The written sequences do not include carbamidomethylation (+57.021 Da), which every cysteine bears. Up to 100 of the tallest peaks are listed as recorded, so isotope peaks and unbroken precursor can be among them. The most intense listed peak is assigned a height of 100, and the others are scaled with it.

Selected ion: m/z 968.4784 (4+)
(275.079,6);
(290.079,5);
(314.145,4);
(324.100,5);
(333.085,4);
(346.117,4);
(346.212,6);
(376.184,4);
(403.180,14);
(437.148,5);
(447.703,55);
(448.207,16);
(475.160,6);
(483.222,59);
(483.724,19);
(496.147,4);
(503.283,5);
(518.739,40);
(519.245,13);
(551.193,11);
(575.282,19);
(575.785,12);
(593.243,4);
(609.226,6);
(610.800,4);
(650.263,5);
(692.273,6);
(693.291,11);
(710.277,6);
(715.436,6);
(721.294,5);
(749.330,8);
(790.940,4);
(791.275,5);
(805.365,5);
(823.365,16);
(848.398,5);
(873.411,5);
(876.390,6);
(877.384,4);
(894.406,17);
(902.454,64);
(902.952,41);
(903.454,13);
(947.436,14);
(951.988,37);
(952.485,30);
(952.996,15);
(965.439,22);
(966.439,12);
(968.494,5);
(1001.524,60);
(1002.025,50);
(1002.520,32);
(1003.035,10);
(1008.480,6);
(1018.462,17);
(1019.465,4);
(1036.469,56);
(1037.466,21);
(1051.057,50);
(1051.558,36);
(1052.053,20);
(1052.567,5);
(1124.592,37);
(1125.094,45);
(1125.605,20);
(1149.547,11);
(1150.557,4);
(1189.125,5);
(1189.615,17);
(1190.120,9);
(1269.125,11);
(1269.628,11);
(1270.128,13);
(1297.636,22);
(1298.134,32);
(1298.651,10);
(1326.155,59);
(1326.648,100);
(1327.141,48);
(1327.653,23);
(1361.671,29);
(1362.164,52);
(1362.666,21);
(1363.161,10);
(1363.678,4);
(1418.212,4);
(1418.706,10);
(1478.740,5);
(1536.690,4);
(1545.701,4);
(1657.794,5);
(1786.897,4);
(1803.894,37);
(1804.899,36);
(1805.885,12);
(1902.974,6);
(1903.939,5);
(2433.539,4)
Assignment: YCGDLTLAAAIAGGCEFVVVPEVEFSREDLVNEIK, probability 0.99
Calculated mass: 3869.8856 Da
Error: -0.3 ppm
Matched intensity: 74%
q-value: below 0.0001
Taxon: Escherichia coli
Measured neutral mass: 3869.884 Da
Order not fixed by the main ion series: Y1-C2, G3-D4, P21-V23, E24-D29, L30-V31, N32-K35
Peak labels: {"275.079": "internal-GGC", "290.079": "internal-CE", "324.100": "b2", "333.085": "internal-CGD", "346.117": "internal-AGGC", "346.212": "internal-FVV", "376.184": "internal-EFV", "437.148": "internal-CEF", "496.147": "b4", "503.283": "y4", "609.226": "b5", "692.273": "b6-H2O", "710.277": "b6", "715.436": "y6", "823.365": "b7", "876.390": "b8-H2O", "894.406": "b8", "902.454": "y15^2", "902.952": "y15^2 M+1", "903.454": "y15^2 M+2", "947.436": "b9-H2O", "951.988": "y16^2", "952.485": "y16^2 M+1", "965.439": "b9", "966.439": "b9 M+1", "1001.524": "y17^2", "1002.025": "y17^2 M+1", "1002.520": "y17^2 M+2", "1008.480": "a10", "1018.462": "b10-H2O", "1019.465": "b10-H2O M+1", "1036.469": "b10", "1037.466": "b10 M+1", "1051.057": "y18^2", "1051.558": "y18^2 M+1", "1052.053": "y18^2 M+2", "1124.592": "y19^2", "1125.094": "y19^2 M+1", "1149.547": "b11", "1150.557": "b11 M+1", "1189.125": "y20^2", "1269.125": "y21^2", "1269.628": "y21^2 M+1", "1270.128": "y21^2 M+2", "1297.636": "y22^2", "1298.134": "y22^2 M+1", "1326.155": "y23^2", "1326.648": "y23^2 M+1", "1327.141": "y23^2 M+2", "1327.653": "y23^2 M+3", "1361.671": "y24^2", "1362.164": "y24^2 M+1", "1362.666": "y24^2 M+2", "1363.161": "y24^2 M+3", "1418.212": "y25^2", "1418.706": "y25^2 M+1", "1478.740": "y12", "1786.897": "y15-NH3", "1803.894": "y15", "1804.899": "y15 M+1", "1902.974": "y16"}

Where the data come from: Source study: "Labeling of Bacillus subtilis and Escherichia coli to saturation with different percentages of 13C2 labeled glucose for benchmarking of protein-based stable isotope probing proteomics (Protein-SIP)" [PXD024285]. Organisms in this study: Escherichia coli and Bacillus subtilis subsp. subtilis 6051-HGW. The enzyme used for digestion was trypsin. Spectra were acquired by HCD fragmentation; the instrument was Q Exactive Plus.